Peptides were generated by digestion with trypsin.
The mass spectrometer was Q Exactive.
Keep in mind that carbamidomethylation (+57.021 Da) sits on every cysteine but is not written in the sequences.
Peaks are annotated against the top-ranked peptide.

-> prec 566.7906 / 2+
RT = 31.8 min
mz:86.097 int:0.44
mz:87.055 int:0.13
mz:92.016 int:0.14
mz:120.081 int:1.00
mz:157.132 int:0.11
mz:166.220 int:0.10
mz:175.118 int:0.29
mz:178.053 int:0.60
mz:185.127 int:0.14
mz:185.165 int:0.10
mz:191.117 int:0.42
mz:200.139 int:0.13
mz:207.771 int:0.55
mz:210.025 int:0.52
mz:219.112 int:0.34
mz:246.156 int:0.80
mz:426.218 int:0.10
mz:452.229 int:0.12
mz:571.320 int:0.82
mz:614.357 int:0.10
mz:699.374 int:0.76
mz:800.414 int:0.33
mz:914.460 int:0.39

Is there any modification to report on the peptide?
No, none to report.

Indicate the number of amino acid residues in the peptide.
Residue count: 11.

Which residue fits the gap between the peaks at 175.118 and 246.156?
gap=71.038; residue=alanine (A); residue mass=71.037

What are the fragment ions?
{"y1": 175.12, "y2": 246.16, "y5": 571.32, "y7": 699.37, "y8": 800.41, "y9": 914.46, "b2": 219.11, "a2": 191.12, "imm(L/I)": 86.10, "imm(N)": 87.06, "imm(F)": 120.08}

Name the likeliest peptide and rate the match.
FANTGAPLDAR [very strong, 99%]

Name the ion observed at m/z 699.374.
The peak at m/z 699.374 is assigned to y7, which represents the last 7 residues (GAPLDAR), charge 1+.

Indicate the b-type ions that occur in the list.
b2.

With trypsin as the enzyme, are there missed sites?
Missed sites: 0.

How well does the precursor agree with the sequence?
The m/z calculates to 566.7909, so the error is -0.6 ppm.